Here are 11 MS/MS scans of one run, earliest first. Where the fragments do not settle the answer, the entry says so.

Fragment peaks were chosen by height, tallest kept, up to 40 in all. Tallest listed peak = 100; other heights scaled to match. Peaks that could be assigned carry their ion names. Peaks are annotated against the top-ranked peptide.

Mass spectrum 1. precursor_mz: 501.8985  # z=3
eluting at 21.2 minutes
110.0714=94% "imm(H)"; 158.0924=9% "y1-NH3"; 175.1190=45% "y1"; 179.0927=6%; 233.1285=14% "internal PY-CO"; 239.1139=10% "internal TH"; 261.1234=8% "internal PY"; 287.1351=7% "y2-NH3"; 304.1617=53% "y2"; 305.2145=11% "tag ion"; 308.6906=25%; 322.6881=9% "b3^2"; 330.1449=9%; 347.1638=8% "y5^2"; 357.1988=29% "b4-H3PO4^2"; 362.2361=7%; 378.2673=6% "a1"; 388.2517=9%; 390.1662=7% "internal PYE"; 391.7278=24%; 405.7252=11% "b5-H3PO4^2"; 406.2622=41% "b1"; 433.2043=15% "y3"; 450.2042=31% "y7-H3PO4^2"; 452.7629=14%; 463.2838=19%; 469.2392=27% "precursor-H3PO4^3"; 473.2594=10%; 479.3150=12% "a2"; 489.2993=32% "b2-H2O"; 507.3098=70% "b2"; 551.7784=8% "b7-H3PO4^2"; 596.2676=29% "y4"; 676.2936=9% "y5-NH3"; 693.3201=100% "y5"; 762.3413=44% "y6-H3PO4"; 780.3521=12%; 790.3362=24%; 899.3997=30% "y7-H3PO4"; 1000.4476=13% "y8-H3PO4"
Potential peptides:
- (+304.21)-TTHS(+79.97)PYEER: very high

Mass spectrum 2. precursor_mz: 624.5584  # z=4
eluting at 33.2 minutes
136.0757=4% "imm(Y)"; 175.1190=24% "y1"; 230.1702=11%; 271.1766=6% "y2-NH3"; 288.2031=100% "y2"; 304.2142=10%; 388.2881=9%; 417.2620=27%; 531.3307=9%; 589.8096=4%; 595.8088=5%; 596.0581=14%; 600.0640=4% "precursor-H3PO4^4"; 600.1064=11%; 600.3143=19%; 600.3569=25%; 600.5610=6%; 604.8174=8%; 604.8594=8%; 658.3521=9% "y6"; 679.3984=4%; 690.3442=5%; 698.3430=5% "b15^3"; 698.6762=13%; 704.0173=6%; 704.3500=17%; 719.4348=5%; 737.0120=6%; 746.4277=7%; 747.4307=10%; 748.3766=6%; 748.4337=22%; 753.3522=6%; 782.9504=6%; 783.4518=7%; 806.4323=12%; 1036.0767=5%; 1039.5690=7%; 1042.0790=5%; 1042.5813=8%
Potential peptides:
- (+304.21)-GYSSNYRRS(+79.97)PERPTGDLR: very low
- (+304.21)-GY(+79.97)SSNYRRSPERPTGDLR: very low
- (+304.21)-GYSS(+79.97)NYRRSPERPTGDLR: very low
- (+304.21)-GYS(+79.97)SNYRRSPERPTGDLR: very low
Localization is not certain.

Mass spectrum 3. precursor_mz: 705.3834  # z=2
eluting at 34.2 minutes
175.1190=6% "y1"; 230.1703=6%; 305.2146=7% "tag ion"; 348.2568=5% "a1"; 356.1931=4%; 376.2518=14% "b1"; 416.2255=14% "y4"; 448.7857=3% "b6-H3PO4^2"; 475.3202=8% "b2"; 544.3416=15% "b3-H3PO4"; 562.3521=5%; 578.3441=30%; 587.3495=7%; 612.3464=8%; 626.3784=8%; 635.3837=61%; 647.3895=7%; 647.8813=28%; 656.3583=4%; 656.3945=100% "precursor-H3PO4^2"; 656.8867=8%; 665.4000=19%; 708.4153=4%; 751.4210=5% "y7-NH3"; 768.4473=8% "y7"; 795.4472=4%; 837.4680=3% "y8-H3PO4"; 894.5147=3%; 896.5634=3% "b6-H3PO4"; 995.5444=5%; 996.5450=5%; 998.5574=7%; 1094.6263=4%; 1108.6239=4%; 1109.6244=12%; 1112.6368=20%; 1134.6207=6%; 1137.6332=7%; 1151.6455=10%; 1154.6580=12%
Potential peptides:
- (+304.21)-AVS(+79.97)PVRPSGR: very high

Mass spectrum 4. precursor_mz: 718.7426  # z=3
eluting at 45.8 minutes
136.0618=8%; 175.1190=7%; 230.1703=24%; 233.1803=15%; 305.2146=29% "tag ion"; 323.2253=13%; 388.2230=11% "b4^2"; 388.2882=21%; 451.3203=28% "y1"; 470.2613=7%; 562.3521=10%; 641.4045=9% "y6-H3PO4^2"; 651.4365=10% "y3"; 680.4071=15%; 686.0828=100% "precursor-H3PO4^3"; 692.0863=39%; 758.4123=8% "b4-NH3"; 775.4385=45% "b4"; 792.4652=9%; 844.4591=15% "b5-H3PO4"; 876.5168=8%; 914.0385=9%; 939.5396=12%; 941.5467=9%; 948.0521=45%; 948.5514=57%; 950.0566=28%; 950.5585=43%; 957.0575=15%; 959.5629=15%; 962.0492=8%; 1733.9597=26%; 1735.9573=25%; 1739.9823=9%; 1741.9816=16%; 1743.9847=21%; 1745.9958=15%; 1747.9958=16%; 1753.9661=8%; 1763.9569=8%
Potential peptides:
- (+304.21)-QRADS(+79.97)K(+304.21)ESLK(+304.21): high

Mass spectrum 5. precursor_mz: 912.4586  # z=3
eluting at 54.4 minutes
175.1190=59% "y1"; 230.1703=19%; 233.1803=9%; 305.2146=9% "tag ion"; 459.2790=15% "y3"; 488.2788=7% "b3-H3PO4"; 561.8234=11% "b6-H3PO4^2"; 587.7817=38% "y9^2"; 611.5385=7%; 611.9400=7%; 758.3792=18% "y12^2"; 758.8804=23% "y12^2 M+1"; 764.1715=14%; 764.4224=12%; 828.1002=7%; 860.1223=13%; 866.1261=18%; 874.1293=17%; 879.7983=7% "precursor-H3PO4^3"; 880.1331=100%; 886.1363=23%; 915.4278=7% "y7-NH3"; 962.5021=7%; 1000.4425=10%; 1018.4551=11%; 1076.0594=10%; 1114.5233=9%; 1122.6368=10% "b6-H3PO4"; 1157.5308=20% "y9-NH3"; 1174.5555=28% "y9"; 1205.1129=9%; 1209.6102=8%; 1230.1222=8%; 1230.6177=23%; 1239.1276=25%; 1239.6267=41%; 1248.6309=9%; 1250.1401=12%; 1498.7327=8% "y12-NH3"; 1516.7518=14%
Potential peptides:
- (+304.21)-GGS(+79.97)SK(+304.21)DLLDNQSQEEQRR: moderate
- (+304.21)-GGSS(+79.97)K(+304.21)DLLDNQSQEEQRR: very low
Localization is not certain.

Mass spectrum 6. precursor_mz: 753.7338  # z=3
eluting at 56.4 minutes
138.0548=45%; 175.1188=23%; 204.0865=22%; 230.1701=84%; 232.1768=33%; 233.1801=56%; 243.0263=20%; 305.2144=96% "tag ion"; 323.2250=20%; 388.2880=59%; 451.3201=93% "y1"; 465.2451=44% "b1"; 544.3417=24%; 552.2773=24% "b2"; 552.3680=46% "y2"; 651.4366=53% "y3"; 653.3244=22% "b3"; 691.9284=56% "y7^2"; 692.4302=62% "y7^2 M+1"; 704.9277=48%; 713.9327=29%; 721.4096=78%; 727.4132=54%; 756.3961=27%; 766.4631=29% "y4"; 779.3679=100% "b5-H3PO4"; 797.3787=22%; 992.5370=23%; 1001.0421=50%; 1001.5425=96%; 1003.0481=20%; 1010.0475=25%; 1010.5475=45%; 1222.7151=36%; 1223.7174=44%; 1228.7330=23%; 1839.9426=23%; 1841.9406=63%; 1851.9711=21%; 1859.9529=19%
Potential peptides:
- (+304.21)-C(+57.02)STGS(+79.97)PSK(+304.21)DVTK(+304.21): high

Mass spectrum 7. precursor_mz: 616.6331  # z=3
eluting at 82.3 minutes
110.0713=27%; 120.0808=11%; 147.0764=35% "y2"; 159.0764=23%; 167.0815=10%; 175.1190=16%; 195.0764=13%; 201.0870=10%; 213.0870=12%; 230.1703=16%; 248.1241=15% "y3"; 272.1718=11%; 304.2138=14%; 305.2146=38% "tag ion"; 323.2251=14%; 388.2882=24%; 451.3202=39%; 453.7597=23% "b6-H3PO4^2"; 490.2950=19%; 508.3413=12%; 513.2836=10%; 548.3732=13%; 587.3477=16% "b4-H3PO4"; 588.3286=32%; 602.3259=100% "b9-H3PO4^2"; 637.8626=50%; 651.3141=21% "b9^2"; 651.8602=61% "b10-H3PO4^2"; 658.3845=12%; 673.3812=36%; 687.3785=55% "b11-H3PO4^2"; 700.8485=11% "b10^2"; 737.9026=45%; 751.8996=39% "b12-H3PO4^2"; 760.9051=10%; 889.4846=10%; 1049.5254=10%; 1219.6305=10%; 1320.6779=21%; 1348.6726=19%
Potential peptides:
- (+304.21)-GGVS(+79.97)YRPAEVAETGA: very high

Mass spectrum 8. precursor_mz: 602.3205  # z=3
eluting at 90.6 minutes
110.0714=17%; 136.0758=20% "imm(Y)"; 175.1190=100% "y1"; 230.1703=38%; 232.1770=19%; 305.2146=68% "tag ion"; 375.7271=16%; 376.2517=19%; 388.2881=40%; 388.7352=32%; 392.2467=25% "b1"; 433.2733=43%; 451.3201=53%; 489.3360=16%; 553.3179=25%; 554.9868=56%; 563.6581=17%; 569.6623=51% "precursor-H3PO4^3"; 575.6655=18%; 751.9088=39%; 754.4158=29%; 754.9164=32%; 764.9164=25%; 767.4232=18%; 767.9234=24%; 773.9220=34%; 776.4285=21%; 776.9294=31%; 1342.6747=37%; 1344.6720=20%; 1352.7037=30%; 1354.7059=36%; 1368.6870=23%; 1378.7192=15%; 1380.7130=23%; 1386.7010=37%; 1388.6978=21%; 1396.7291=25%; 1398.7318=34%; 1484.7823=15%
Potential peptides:
- (+304.21)-SFTS(+79.97)LYK(+304.21)DR: very low
- (+304.21)-SFT(+79.97)SLYK(+304.21)DR: very low
- (+304.21)-SFTSLY(+79.97)K(+304.21)DR: very low
Localization is not certain.

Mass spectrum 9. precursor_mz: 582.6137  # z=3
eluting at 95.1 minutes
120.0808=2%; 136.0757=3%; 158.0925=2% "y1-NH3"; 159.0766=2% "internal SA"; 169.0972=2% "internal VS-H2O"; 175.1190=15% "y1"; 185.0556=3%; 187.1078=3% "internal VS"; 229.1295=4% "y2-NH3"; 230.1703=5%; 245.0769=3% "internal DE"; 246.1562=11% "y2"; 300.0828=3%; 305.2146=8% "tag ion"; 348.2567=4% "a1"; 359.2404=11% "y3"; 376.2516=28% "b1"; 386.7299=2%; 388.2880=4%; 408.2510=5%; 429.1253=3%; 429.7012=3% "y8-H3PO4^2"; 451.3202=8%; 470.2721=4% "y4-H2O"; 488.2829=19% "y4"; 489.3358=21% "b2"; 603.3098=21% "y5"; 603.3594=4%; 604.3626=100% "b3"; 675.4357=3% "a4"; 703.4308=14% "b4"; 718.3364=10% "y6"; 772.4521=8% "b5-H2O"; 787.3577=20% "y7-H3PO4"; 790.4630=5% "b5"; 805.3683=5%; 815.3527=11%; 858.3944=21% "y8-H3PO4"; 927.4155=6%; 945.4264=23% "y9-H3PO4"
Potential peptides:
- (+304.21)-ALDVSAS(+79.97)DDEIAR: high
- (+304.21)-ALDVS(+79.97)ASDDEIAR: very low
Localization is not certain.

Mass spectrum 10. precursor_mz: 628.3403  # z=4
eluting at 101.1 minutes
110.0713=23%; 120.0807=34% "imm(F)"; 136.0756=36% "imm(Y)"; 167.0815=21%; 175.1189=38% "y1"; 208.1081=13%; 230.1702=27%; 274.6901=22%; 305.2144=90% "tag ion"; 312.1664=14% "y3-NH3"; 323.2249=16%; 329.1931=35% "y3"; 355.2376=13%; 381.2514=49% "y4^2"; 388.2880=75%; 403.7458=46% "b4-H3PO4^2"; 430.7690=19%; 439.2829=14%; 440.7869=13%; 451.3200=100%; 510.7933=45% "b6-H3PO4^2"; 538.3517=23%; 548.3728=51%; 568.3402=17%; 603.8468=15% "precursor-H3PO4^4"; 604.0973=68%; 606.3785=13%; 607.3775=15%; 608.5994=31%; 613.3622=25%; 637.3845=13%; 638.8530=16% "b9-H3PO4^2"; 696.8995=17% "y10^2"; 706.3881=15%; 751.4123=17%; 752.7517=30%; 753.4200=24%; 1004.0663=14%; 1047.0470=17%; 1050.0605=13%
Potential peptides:
- (+304.21)-RLYS(+79.97)VDAQGFLDK(+304.21)PGR: high

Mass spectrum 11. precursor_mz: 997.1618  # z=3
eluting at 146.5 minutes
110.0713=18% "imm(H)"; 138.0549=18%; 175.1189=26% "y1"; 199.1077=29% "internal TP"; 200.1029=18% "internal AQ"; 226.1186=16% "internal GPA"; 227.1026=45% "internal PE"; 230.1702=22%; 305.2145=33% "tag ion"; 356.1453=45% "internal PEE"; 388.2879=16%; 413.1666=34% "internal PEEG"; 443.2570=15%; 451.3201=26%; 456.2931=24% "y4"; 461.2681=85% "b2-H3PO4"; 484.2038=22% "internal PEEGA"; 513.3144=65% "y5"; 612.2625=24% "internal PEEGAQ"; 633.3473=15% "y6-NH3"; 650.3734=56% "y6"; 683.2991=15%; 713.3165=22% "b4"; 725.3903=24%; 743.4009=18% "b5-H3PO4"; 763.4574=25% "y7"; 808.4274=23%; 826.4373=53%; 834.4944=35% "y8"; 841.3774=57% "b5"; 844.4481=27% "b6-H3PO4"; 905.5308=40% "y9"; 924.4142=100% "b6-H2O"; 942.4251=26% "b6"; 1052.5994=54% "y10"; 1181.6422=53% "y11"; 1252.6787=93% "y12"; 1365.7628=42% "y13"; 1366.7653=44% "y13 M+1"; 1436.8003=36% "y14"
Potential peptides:
- (+304.21)-SS(+79.97)PGQTPEEGAQALAEFAALHGPALR: high
- (+304.21)-S(+79.97)SPGQTPEEGAQALAEFAALHGPALR: very low
Localization is not certain.

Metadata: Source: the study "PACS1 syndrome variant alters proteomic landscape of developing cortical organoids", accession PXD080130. The sample is from Homo sapiens. Protease used: trypsin. Mass spectrometer Orbitrap Fusion Lumos, fragmentation HCD.